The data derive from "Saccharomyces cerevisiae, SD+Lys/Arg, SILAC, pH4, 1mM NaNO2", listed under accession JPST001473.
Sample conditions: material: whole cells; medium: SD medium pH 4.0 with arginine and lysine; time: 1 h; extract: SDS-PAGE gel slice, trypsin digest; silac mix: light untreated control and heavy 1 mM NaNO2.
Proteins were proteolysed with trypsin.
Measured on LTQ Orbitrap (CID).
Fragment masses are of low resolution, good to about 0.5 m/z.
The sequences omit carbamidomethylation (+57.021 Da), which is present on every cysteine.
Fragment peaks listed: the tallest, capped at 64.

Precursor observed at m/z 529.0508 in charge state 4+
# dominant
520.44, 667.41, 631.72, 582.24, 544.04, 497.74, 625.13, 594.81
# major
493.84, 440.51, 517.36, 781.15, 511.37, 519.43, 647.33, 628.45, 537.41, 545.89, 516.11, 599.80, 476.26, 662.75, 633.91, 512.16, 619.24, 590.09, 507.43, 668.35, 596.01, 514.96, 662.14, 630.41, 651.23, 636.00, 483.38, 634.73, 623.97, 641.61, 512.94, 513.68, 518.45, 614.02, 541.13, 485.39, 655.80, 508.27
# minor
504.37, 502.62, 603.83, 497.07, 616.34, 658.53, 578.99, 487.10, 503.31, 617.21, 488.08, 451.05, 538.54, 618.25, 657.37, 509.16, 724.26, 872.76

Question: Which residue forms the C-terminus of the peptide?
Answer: Residue: arginine (R).

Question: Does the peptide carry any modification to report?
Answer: No, nothing to report.

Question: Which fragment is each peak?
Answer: 440.51 [y3 +HKR], 667.41 [y5 +NL], 872.76 [y14^2+], 582.24 [y14^3+], 485.39 [b5], 781.15 [b14^2+], 647.33 [b17^3+ +LHK], 668.35 [y5 13C]

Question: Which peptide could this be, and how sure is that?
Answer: AGLKDVVTREYTINLHKR [85%]; else anything else [15%]

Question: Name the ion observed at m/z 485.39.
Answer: The peak at m/z 485.39 belongs to b5, i.e. the first 5 residues (AGLKD), charge 1+.

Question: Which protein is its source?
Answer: Large ribosomal subunit protein eL31A (RPL31A, P0C2H8), residues 2 to 19; it is shared, with other genes numbering 1.

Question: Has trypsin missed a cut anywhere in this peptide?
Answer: 3, located after K4, R9 and K17.